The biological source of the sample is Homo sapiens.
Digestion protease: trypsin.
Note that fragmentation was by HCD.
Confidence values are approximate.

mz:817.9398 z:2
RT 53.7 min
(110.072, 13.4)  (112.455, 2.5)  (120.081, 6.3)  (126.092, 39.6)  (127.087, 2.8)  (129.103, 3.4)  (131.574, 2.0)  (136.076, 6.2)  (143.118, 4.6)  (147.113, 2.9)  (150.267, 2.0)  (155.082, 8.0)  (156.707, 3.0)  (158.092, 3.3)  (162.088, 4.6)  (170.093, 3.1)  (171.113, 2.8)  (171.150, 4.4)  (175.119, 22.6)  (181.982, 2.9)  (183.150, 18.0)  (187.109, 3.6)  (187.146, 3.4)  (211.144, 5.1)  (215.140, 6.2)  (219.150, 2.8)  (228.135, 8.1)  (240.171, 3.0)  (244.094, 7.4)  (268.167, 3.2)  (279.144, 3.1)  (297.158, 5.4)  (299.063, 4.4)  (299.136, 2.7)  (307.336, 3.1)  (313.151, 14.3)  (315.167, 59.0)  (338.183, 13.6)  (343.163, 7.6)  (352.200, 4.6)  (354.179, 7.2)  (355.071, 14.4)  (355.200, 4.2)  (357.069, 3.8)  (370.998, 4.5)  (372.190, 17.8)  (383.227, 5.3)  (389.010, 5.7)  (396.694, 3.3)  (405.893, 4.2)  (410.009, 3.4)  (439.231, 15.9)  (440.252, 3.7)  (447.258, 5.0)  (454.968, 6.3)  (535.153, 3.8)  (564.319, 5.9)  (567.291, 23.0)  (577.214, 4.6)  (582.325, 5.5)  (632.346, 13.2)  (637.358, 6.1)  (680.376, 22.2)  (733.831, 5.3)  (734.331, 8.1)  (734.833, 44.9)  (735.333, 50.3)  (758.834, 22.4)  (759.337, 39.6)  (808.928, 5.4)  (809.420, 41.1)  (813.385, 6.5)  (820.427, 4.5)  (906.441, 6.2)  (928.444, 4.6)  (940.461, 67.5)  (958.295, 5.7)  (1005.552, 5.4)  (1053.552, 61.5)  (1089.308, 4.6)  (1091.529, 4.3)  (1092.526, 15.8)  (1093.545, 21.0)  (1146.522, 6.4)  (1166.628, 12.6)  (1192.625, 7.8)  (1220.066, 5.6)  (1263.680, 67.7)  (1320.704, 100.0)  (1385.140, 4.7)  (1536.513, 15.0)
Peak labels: 127.09 is int(GP-CO), 136.08 is Imm-Y, 155.08 is int(GP), 158.09 is y(1)-NH3, 175.12 is y(1), 183.15 is int(PI-CO), 211.14 is int(PI), 268.17 is int(GPI), 297.16 is b(3)-H2O, 315.17 is b(3), 338.18 is y(2), 354.18 is b(4)-H2O, 372.19 is b(4), 439.23 is y(3), 564.32 is b(6)-H2O, 567.29 is y(4), 582.33 is b(6), 632.35 is y(10) 2+, 680.38 is y(5), 808.93 is prec-H2O 2+, 809.42 is y(6), 940.46 is y(7), 1053.55 is y(8), 1166.63 is y(9), 1263.68 is y(10), 1320.70 is y(11)
Best hit: [Acetyl]-SGKGPILMELQTYR - fairly confident
Modifications: acetylation on the N-terminus | Stretches of unproven order: S1-K3